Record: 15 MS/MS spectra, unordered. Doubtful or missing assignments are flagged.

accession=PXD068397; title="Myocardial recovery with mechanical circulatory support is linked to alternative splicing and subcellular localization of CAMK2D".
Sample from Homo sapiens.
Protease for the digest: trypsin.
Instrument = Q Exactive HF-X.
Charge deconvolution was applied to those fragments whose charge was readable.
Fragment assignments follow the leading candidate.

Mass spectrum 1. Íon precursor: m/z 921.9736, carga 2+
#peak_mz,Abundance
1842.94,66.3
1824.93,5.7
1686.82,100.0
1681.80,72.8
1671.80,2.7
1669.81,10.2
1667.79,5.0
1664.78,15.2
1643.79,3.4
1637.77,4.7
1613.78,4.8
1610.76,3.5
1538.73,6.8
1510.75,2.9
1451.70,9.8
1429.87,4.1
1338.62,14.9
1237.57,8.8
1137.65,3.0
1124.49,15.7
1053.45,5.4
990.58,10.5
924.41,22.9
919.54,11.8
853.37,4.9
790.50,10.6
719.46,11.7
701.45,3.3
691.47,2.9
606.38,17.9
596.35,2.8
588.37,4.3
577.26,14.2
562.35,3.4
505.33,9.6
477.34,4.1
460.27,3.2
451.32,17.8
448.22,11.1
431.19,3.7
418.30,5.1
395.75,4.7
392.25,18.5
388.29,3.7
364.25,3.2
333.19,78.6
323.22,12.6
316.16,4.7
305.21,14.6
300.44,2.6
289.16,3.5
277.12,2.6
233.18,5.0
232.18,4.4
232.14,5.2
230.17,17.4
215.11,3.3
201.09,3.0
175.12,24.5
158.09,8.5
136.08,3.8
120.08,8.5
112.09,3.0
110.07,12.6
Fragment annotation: {"Imm-R-NH3": 112.09, "Imm-F": 120.08, "y1-NH3": 158.09, "y1": 175.12, "AE internal": 201.09, "y2-NH3": 215.11, "y2": 232.14, "FE internal": 277.12, "intact tag": 305.21, "y3-NH3": 316.16, "y3": 333.19, "a1": 364.25, "b1": 392.25, "y4-NH3": 431.19, "y4": 448.22, "a2": 477.34, "b2": 505.33, "y5": 577.26, "b3-H2O": 588.37, "b3": 606.38, "a4": 691.47, "b4-H2O": 701.45, "b4": 719.46, "b5": 790.50, "y7": 853.37, "b6": 919.54, "y8": 924.41, "b7": 990.58, "y9": 1053.45, "y10": 1124.49, "b8": 1137.65, "y11": 1237.57, "y12": 1338.62, "y13": 1451.70, "b11": 1510.75, "precursor": 1842.94}
Likeliest peptide: (+304.21)-SLTIAEAFEEDTGR (secure)
Modifications: a TMTpro tag on the N-terminus
Mass error: -0.3 ppm
Protein match: Myopalladin (MYPN, Q86TC9)
Peptide ends: one end was not made by the enzyme
Stretches of unproven order: none

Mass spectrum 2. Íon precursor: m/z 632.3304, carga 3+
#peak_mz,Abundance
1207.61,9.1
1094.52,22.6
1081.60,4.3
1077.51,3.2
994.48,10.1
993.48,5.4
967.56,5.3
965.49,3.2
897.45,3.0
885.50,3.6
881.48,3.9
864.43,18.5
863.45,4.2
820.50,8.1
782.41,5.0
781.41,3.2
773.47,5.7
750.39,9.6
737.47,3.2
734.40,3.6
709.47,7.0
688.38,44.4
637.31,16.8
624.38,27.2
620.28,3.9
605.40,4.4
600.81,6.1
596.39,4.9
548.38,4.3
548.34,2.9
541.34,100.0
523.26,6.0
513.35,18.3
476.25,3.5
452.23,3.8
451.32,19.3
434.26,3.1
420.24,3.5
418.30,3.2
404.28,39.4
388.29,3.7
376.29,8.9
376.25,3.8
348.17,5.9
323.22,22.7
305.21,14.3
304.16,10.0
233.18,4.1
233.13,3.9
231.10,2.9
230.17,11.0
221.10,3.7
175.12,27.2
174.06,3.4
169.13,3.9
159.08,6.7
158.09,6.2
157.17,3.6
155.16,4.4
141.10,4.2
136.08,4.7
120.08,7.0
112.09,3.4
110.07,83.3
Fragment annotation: {"Imm-H": 110.07, "Imm-R-NH3": 112.09, "y1-NH3": 158.09, "AS internal": 159.08, "y1": 175.12, "TE internal": 231.10, "intact tag": 305.21, "y2-NH3": 348.17, "a1": 376.29, "b1": 404.28, "y3": 452.23, "a2": 513.35, "y4": 523.26, "b2": 541.34, "y5-NH3": 620.28, "b3-CH4SO": 624.38, "y5": 637.31, "b3": 688.38, "b4-CH4SO": 737.47, "y6": 750.39, "y7": 864.43, "b6-CH4SO": 967.56, "y8": 993.48, "y9-NH3": 1077.51, "b7-CH4SO": 1081.60, "y9": 1094.52, "y10": 1207.61}
Likeliest peptide: (+304.21)-VHM(+15.99)ITENINASW(+3.99)R (probable)
Modifications: a TMTpro tag on the N-terminus, oxidation on M3 and oxidation to kynurenine on W12
Mass error: +0.1 ppm
Protein match: Dystrophin (DMD, P11532)
Stretches of unproven order: S11-W12

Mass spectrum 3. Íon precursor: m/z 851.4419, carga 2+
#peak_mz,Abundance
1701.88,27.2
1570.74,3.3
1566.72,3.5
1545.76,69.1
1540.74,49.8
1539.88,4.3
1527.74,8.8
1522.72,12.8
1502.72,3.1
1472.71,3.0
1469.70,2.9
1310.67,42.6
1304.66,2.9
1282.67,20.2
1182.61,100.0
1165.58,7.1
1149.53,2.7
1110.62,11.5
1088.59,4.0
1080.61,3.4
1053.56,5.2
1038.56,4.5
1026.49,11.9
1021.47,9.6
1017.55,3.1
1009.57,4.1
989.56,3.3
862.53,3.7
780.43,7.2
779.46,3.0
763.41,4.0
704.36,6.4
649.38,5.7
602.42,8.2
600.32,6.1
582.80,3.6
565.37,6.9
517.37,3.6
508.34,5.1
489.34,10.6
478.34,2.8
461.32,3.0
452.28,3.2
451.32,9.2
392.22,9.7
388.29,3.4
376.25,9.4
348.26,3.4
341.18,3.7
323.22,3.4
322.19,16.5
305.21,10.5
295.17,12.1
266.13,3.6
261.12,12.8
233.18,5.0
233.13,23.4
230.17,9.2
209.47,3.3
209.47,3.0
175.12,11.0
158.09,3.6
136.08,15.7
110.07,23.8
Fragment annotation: {"Imm-Y": 136.08, "y1-NH3": 158.09, "y1": 175.12, "intact tag": 305.21, "y2": 322.19, "b4": 649.38, "a8": 989.56, "b8": 1017.55, "b9": 1088.59, "precursor": 1701.88}
Likeliest peptide: (+304.21)-SSGLTD(-18.01)GIAYEFR (outside chance) or (+304.21)-SSGLT(-18.01)DGIAYEFR (outside chance)

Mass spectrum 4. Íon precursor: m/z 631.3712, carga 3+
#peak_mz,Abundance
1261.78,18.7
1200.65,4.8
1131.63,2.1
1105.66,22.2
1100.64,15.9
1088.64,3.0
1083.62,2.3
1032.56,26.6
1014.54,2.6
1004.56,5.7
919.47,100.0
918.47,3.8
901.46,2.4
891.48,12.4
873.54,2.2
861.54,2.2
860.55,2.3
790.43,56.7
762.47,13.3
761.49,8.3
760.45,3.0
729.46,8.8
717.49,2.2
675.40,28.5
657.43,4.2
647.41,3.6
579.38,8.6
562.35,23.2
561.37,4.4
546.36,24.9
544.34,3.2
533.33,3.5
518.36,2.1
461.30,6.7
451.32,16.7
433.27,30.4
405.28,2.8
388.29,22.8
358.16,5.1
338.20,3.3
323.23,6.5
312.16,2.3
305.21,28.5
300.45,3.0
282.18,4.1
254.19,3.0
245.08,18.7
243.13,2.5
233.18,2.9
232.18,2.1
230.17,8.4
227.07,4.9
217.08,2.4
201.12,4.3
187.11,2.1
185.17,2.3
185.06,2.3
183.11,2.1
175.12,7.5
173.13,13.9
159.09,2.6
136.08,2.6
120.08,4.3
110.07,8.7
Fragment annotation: {"S(-18.01)L internal": 183.11, "ED-CO internal": 217.08, "ED-H2O internal": 227.07, "LE internal": 243.13, "ED internal": 245.08, "LVS(-18.01) internal": 282.18, "intact tag": 305.21, "LED internal": 358.16, "a1": 405.28, "b1": 433.27, "y1": 451.32, "a2": 518.36, "b2": 546.36, "y2-NH3": 562.35, "y2": 579.38, "a3": 647.41, "b3": 675.40, "y4": 761.49, "b4": 790.43, "y5": 860.55, "a5": 891.48, "b5-H2O": 901.46, "b5": 919.47, "a6": 1004.56, "b6-H2O": 1014.54, "b6": 1032.56, "b7": 1131.63, "b8": 1200.65}
Likeliest peptide: (+304.21)-QLEDELVS(-18.01)LQK(+304.21) (probable)
Modifications: a TMTpro tag on the N-terminus, dehydration on S8 and a TMTpro tag on K11
Mass error: +0.3 ppm
Protein match: Tropomyosin alpha-1 chain (TPM1, P09493)
Stretches of unproven order: none

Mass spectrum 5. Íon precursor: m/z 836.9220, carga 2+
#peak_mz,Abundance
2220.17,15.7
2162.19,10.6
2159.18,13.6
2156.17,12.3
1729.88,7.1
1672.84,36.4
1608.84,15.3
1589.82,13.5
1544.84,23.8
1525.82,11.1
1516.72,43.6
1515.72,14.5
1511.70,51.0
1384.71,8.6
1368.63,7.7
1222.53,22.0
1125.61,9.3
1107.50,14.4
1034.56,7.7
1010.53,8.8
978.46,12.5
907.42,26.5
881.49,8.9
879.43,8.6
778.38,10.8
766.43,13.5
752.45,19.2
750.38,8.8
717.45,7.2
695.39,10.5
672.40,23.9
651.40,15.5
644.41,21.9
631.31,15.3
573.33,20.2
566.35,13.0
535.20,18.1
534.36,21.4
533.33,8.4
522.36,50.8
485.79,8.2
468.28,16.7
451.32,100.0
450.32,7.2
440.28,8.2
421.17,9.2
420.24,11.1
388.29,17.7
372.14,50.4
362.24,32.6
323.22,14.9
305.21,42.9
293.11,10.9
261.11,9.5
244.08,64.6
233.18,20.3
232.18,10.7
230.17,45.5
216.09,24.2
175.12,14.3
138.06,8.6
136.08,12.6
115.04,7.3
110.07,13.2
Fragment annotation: {"Imm-Y": 136.08, "intact tag": 305.21, "a1": 440.28, "y1": 451.32, "b1": 468.28, "y2": 566.35, "b2": 631.31, "y3": 695.39, "a3": 750.38, "y4": 766.43, "b3": 778.38, "a4": 879.43, "b4": 907.42, "b5": 978.46, "b6": 1107.50, "b7": 1222.53, "precursor": 1672.84}
Likeliest peptide: (+304.21)-YM(+31.99)FEAEDK(+304.21) (probable)
Modifications: a TMTpro tag on the N-terminus, dioxidation on M2 and a TMTpro tag on K8
Mass error: -1.0 ppm
Protein match: Titin (TTN, Q8WZ42)
Stretches of unproven order: none

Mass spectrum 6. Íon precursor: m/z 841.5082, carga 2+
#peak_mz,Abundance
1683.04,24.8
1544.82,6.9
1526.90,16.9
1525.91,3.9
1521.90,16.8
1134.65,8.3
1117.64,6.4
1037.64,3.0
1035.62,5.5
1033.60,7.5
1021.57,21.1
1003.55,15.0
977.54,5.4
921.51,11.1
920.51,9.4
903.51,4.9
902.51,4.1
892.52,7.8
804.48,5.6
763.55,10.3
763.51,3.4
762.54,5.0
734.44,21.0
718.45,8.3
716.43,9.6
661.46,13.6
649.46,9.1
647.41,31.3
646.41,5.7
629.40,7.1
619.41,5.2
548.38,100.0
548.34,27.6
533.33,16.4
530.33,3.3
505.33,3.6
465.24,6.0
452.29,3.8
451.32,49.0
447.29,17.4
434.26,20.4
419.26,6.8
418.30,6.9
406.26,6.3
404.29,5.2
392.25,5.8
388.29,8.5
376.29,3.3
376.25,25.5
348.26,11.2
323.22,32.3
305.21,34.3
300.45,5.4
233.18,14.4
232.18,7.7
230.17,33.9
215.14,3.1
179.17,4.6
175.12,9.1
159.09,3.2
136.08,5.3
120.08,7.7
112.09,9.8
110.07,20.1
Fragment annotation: {"Imm-W": 159.09, "TL internal": 215.14, "intact tag": 305.21, "a1": 348.26, "b1": 376.25, "b2": 447.29, "y1": 451.32, "b3-H2O": 530.33, "b3": 548.34, "y2": 548.38, "a4": 619.41, "b4-H2O": 629.40, "b4": 647.41, "y3": 661.46, "b5-H2O": 716.43, "b5": 734.44, "a6": 892.52, "b6-H2O": 902.51, "b6": 920.51, "b7-H2O": 1003.55, "b7": 1021.57, "y6": 1035.62, "b8": 1134.65}
Likeliest peptide: (+304.21)-AATVSWTLPK(+304.21) (secure)
Modifications: a TMTpro tag on the N-terminus and a TMTpro tag on K10
Mass error: -2.5 ppm
Protein match: Titin (TTN, Q8WZ42)
Peptide ends: one end was not made by the enzyme
Stretches of unproven order: none

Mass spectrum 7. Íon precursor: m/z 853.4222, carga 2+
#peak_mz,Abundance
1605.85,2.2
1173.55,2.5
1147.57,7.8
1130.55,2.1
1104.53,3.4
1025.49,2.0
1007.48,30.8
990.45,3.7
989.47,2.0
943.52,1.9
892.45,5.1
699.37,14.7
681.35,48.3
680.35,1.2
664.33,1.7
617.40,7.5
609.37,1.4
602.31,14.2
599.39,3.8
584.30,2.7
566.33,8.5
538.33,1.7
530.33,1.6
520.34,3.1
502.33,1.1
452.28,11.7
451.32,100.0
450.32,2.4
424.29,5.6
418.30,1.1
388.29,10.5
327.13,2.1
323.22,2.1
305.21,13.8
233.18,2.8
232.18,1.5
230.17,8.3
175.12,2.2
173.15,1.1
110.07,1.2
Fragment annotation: {"intact tag": 305.21, "NDP internal": 327.13, "a1": 424.29, "y1": 451.32, "b1": 452.28, "a2": 538.33, "b2": 566.33, "y2-H2O": 584.30, "y2": 602.31, "b3-NH3": 664.33, "b3": 681.35, "y3": 699.37, "b5": 892.45, "b6-H2O": 989.47, "b6-NH3": 990.45, "b6": 1007.48, "y6": 1025.49, "b7": 1104.53}
Likeliest peptide: (+304.21)-FNDPNDPC(+47.98)K(+304.21) (probable)
Modifications: a TMTpro tag on the N-terminus, trioxidation on C8 and a TMTpro tag on K9
Mass error: +1.4 ppm
Protein match: ATP-dependent RNA helicase SUPV3L1, mitochondrial (SUPV3L1, Q8IYB8)
Stretches of unproven order: P4-N5

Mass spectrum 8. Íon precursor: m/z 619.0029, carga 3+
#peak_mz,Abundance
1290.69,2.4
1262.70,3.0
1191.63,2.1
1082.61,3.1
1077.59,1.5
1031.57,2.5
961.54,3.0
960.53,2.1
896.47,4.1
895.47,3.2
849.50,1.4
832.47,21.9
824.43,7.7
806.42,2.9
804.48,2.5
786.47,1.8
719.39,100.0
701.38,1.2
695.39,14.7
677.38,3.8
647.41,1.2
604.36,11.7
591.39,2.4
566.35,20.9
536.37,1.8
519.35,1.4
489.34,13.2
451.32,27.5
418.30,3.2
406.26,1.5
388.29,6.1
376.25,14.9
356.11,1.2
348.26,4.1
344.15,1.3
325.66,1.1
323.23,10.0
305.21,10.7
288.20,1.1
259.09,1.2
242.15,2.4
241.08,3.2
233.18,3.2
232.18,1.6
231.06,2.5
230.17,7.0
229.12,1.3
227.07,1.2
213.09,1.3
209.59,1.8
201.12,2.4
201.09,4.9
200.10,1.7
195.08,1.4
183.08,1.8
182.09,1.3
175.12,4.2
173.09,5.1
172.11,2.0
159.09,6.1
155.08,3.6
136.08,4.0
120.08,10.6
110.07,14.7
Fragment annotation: {"QA-CO internal": 172.11, "AE-CO internal": 173.09, "AE-H2O internal": 183.08, "QA internal": 200.10, "AE internal": 201.09, "LD-CO internal": 201.12, "LD internal": 229.12, "DD internal": 231.06, "EE-H2O internal": 241.08, "LQ internal": 242.15, "EE internal": 259.09, "intact tag": 305.21, "LDD internal": 344.15, "a1": 348.26, "b1": 376.25, "y1": 451.32, "b2": 489.34, "y2": 566.35, "b3": 604.36, "y3-H2O": 677.38, "y3": 695.39, "b4-H2O": 701.38, "b4": 719.39, "a5": 804.48, "y4-H2O": 806.42, "y4": 824.43, "b5": 832.47, "y5": 895.47, "b6": 960.53, "b7": 1031.57}
Likeliest peptide: (+304.21)-ALDDLQAEEDK(+304.21) (secure)
Modifications: a TMTpro tag on the N-terminus and a TMTpro tag on K11
Mass error: +0.1 ppm
Peptide ends: one end was not made by the enzyme
Stretches of unproven order: none

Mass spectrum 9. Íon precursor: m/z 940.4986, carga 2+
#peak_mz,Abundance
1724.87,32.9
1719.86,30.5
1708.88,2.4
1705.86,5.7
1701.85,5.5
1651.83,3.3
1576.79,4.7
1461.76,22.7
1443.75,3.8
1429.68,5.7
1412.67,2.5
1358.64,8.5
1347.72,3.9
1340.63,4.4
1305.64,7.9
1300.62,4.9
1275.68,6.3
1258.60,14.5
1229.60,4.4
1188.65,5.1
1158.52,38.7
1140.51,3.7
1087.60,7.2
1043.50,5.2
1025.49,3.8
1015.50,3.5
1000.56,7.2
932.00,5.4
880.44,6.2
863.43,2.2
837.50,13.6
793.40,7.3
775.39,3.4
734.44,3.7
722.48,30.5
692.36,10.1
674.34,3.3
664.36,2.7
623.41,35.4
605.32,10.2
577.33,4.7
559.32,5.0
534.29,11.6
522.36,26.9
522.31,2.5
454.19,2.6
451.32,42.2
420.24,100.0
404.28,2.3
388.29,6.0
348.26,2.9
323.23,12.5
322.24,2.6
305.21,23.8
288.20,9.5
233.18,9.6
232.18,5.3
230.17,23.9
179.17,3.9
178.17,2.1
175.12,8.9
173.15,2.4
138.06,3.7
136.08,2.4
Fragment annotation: {"Imm-Y": 136.08, "intact tag": 305.21, "b1": 420.24, "y1": 451.32, "y2": 522.36, "b2": 534.29, "a3": 577.33, "b3": 605.32, "y3": 623.41, "a4": 664.36, "b4-H2O": 674.34, "b4": 692.36, "y4": 722.48, "b5-H2O": 775.39, "b5": 793.40, "y5": 837.50, "b6": 880.44, "y6": 1000.56, "a7": 1015.50, "b7-H2O": 1025.49, "b7": 1043.50, "y7": 1087.60, "b8-H2O": 1140.51, "b8": 1158.52, "y8": 1188.65, "y9": 1275.68, "b10-H2O": 1340.63, "b10": 1358.64, "b11": 1429.68}
Likeliest peptide: (+304.21)-N(+0.98)NASTSYDVTAK(+304.21) (secure)
Modifications: a TMTpro tag on the N-terminus, deamidation on N1 and a TMTpro tag on K12
Mass error: +0.3 ppm
Protein match: Ribosomal protein uL3-like (RPL3L, Q92901)
Stretches of unproven order: none

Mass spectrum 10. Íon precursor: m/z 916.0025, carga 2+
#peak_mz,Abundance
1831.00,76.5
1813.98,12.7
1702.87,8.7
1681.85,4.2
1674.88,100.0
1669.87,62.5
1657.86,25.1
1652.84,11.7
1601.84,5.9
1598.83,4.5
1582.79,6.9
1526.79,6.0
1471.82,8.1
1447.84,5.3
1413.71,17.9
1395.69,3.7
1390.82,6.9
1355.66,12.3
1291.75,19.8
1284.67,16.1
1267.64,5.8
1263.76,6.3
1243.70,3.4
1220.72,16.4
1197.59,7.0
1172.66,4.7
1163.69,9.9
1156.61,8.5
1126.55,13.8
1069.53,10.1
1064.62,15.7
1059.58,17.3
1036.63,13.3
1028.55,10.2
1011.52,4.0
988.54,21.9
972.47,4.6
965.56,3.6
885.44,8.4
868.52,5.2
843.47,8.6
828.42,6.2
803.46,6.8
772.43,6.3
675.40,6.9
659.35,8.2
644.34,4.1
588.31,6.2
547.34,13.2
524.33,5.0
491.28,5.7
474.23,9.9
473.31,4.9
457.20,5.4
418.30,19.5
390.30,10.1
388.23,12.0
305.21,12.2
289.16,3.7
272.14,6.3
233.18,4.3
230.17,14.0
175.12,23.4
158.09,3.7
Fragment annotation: {"y1-NH3": 158.09, "y1": 175.12, "y2-NH3": 272.14, "y2": 289.16, "intact tag": 305.21, "y3": 388.23, "a1": 390.30, "b1": 418.30, "b2": 547.34, "y5": 588.31, "y6": 659.35, "b3": 675.40, "y7": 772.43, "b4": 803.46, "y8": 843.47, "b6": 988.54, "y10-NH3": 1011.52, "y10": 1028.55, "b7": 1059.58, "y11": 1156.61, "b8": 1172.66, "b9": 1243.70, "y12-NH3": 1267.64, "y12": 1284.67, "y13-H2O": 1395.69, "y13": 1413.71, "precursor": 1831.00}
Likeliest peptide: (+304.21)-LEQQNAALAAEVNR (secure)
Modifications: a TMTpro tag on the N-terminus
Mass error: -0.9 ppm
Protein match: Desmin (DES, P17661)
Peptide ends: one end was not made by the enzyme
Stretches of unproven order: N5-A6, A10-E11

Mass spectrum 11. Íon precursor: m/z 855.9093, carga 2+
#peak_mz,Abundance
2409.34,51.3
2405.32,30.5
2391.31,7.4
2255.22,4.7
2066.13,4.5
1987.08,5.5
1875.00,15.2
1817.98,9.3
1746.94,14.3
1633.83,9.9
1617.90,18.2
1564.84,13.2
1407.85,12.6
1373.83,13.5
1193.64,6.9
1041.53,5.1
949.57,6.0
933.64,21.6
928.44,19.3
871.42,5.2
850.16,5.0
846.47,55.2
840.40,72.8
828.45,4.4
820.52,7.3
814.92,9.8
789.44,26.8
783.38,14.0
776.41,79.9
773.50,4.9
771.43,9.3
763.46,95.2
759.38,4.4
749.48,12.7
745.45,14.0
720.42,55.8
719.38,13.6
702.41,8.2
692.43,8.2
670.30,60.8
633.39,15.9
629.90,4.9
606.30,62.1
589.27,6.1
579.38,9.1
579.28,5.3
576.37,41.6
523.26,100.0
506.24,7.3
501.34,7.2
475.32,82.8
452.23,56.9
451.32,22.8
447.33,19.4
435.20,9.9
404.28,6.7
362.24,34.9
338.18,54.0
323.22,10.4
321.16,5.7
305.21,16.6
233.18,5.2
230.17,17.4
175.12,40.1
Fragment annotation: {"y1": 175.12, "intact tag": 305.21, "y2-NH3": 321.16, "y2": 338.18, "b1": 362.24, "y3-NH3": 435.20, "a2": 447.33, "y3": 452.23, "b2": 475.32, "y4-NH3": 506.24, "y4": 523.26, "b3": 576.37, "y5-CH4SO": 606.30, "b4": 633.39, "y5": 670.30, "a5": 692.43, "b5-H2O": 702.41, "y6-CH4SO": 719.38, "b5": 720.42, "y7-CH4SO": 776.41, "y6": 783.38, "y7": 840.40, "b6": 871.42, "b7": 928.44, "b8": 1041.53}
Likeliest peptide: (+304.21)-GITGSC(+47.98)GLM(+15.99)ANYR (probable)
Modifications: a TMTpro tag on the N-terminus, trioxidation on C6 and oxidation on M9
Mass error: +0.2 ppm
Protein match: Malonyl-CoA decarboxylase, mitochondrial (MLYCD, O95822)
Stretches of unproven order: none

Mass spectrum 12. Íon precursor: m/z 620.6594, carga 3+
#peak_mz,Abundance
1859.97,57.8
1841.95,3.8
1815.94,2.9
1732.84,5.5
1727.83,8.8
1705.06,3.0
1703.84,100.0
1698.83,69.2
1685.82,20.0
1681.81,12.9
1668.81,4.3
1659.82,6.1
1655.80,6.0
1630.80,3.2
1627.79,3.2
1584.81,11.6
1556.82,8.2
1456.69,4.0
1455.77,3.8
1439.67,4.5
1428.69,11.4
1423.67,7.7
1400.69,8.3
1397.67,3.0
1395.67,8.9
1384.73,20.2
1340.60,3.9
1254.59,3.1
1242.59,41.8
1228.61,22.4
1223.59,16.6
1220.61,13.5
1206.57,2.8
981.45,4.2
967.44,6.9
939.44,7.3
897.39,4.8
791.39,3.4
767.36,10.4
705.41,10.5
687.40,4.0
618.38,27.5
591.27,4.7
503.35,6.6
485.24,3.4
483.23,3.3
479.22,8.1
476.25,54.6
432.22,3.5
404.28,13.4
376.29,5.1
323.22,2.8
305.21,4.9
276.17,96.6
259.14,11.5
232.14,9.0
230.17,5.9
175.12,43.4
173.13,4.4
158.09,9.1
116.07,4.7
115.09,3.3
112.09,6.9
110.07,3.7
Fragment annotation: -
Likeliest peptide: unidentified

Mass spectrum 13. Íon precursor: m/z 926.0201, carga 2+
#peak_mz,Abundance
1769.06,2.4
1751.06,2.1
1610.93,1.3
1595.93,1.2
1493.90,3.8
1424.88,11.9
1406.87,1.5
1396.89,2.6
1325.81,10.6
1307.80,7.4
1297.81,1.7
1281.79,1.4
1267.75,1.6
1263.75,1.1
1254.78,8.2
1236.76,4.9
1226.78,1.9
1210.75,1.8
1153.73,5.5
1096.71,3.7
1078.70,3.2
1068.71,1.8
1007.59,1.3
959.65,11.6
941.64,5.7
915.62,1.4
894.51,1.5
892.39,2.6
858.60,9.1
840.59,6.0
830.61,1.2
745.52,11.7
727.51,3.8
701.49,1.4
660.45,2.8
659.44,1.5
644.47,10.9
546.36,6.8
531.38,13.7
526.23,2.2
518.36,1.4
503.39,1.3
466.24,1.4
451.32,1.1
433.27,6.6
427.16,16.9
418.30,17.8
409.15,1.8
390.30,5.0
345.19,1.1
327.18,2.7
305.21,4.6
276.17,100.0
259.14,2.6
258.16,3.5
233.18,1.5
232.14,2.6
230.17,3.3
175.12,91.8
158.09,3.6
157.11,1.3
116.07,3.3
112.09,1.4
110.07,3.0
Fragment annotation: {"Imm-H": 110.07, "Imm-R-NH3": 112.09, "y1-H2O": 157.11, "y1-NH3": 158.09, "y1": 175.12, "y2-H2O": 258.16, "y2-NH3": 259.14, "y2": 276.17, "intact tag": 305.21, "a1": 390.30, "y3-H2O": 409.15, "b1": 418.30, "y3": 427.16, "a2": 503.39, "y4": 526.23, "b2": 531.38, "b3": 644.47, "b4-H2O": 727.51, "b4": 745.52, "a5": 830.61, "b5-H2O": 840.59, "b5": 858.60, "y8": 892.39, "b6-H2O": 941.64, "b6": 959.65, "a7": 1068.71, "b7-H2O": 1078.70, "b7": 1096.71, "b8": 1153.73, "a9": 1226.78, "b9-H2O": 1236.76, "b9": 1254.78, "a10": 1297.81, "b10-H2O": 1307.80, "b10": 1325.81, "a11": 1396.89, "b11-H2O": 1406.87, "b11": 1424.88}
Likeliest peptide: (+304.21)-LILTLTHGTAVC(+47.98)TR (probable)
Modifications: a TMTpro tag on the N-terminus and trioxidation on C12
Mass error: +0.0 ppm
Protein match: Fatty acid-binding protein, heart (FABP3, P05413)
Stretches of unproven order: none

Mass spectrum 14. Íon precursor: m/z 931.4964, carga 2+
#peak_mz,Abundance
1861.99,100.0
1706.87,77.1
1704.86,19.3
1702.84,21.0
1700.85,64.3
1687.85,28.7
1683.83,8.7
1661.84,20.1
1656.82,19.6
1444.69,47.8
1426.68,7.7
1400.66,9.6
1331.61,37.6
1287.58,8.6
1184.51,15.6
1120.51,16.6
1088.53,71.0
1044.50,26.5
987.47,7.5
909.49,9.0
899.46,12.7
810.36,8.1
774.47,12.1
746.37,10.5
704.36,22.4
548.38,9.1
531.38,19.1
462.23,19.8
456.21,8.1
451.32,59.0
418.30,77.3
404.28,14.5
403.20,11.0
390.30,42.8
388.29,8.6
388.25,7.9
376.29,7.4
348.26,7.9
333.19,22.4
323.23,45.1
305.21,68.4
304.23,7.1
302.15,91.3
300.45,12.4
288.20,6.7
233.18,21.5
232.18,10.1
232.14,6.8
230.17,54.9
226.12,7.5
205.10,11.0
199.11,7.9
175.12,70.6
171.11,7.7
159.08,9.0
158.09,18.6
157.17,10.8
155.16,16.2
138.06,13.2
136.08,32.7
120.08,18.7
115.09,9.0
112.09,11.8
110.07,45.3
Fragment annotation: {"Imm-R-NH3": 112.09, "y1-NH3": 158.09, "y1": 175.12, "y2": 232.14, "intact tag": 305.21, "y3": 333.19, "a1": 390.30, "b1": 418.30, "y4": 462.23, "b2": 531.38, "y6": 704.36, "b5": 774.47, "y9": 987.47, "y10": 1088.53, "y13": 1331.61, "y14-H2O": 1426.68, "y14": 1444.69, "precursor": 1861.99}
Likeliest peptide: (+304.21)-ILGADTSVD(-18.01)LEETGR (uncertain) or (+304.21)-ILGADTS(-18.01)VDLEETGR (outside chance) or (+304.21)-ILGADT(-18.01)SVDLEETGR (outside chance)
Protein match: ATP synthase F(1) complex subunit alpha, mitochondrial (ATP5F1A, P25705)

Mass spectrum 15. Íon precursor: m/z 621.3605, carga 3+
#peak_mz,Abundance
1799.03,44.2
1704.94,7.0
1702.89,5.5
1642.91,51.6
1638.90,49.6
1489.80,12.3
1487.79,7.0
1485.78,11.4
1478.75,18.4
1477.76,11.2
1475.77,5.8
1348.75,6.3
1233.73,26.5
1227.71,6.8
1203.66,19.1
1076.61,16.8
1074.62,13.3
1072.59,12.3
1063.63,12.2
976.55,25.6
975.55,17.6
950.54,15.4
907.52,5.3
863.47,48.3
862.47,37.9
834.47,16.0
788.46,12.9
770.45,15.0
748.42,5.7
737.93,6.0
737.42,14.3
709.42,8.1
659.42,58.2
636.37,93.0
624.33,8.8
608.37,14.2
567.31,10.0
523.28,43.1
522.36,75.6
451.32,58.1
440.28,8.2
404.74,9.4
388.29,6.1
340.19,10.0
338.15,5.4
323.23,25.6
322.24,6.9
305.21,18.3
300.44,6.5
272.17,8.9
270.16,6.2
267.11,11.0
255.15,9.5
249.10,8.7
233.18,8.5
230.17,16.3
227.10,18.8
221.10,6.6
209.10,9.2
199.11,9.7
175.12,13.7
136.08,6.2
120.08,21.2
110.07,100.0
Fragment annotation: {"Imm-H": 110.07, "PE-CO internal": 199.11, "HA internal": 209.10, "PE internal": 227.10, "EH-H2O internal": 249.10, "EH internal": 267.11, "intact tag": 305.21, "EHA internal": 338.15, "LPE internal": 340.19, "y1": 451.32, "y2": 522.36, "b1": 523.28, "a2": 608.37, "b2": 636.37, "y3": 659.42, "y4-H2O": 770.45, "y4": 788.46, "a4": 834.47, "b4": 862.47, "b5": 975.55, "b6": 1074.62, "b7": 1203.66}
Likeliest peptide: (+304.21)-W(+31.99)LPELVEHAK(+304.21) (probable)
Modifications: a TMTpro tag on the N-terminus, dioxidation on W1 and a TMTpro tag on K10
Mass error: +0.1 ppm
Protein match: Methylmalonate-semialdehyde/malonate-semialdehyde dehydrogenase [acylating], mitochondrial (ALDH6A1, Q02252)
Stretches of unproven order: P3-E4